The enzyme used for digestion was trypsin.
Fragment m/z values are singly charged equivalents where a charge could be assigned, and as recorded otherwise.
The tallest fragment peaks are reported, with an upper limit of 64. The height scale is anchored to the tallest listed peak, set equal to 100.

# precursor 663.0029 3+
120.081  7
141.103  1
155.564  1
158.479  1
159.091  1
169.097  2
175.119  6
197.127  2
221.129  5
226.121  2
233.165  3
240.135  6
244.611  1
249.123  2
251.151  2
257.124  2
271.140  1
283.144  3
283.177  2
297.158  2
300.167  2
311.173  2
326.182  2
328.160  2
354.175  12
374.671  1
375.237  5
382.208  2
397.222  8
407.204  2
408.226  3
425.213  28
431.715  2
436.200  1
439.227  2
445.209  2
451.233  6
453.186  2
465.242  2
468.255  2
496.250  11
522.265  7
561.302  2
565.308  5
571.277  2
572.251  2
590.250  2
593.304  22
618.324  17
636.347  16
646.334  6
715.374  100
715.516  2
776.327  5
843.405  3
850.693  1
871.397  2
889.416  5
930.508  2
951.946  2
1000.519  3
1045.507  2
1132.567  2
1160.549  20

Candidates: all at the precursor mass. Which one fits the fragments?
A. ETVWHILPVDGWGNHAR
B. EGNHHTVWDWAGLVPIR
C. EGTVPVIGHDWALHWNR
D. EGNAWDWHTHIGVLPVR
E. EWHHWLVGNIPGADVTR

Answer: E
Series b and y, matched ions: 1 for A, 1 for B, 1 for C, 2 for D and 11 for E.

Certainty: 0.99
Fragment assignments:
159.091	imm W
175.119	y1
226.121	PGA internal
271.140	VGN internal
375.237	y3
382.208	GNIP internal
436.200	b6-H2O++
445.209	b6++
453.186	b3
561.302	y5
571.277	b9-H2O++
590.250	b4
618.324	y6
715.374	y7
776.327	b5
871.397	b6-H2O
889.416	b6
1045.507	b8